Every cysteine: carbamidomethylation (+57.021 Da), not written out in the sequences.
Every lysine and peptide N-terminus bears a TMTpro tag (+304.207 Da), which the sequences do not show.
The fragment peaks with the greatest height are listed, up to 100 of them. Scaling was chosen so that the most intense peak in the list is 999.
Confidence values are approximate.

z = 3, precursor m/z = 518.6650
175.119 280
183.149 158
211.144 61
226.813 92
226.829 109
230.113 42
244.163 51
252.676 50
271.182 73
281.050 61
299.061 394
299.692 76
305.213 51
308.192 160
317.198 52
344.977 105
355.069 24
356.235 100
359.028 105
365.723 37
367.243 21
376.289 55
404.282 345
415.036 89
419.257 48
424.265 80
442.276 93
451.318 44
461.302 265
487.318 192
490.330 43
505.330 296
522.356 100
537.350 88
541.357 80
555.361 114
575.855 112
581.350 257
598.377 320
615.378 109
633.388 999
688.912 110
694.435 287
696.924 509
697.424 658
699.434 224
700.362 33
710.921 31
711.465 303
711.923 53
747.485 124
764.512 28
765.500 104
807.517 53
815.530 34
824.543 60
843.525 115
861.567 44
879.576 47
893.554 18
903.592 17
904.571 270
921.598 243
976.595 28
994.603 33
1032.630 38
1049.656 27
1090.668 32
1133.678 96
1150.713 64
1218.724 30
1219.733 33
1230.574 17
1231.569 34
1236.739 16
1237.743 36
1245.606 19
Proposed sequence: VTQPIIGPLRR
Chance of being right: 99%
Formula: C64[13C]7H125N19[15N]2O17
Theoretical neutral mass: 1552.9738 Da
Precursor error: -0.4 ppm
Intensity explained: 57%
Order not fixed by the main ion series: P8-R10
What each peak is: 175.119 [y1], 541.357 [y4], 271.182 [y4++], 598.377 [y5], 299.692 [y5++], 711.465 [y6], 356.235 [y6++], 824.543 [y7], 921.598 [y8], 461.302 [y8++], 1049.656 [y9], 1150.713 [y10], 575.855 [y10++], 404.282 [b1], 505.330 [b2], 633.388 [b3], 843.525 [b5], 581.350 [y5-NH3], 694.435 [y6-NH3], 807.517 [y7-NH3], 904.571 [y8-NH3], 1032.630 [y9-NH3], 1133.678 [y10-NH3], 487.318 [b2-H2O], 615.378 [b3-H2O], 376.289 [a1], 815.530 [a5], 183.149 [internal PI-CO], 211.144 [internal PI], 230.113 [internal TQ], 367.243 [internal PLR], 424.265 [internal GPLR], 305.213 [cleaved tag]

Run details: Digestion of the proteins employed trypsin. The measurements were made on Orbitrap Fusion Lumos.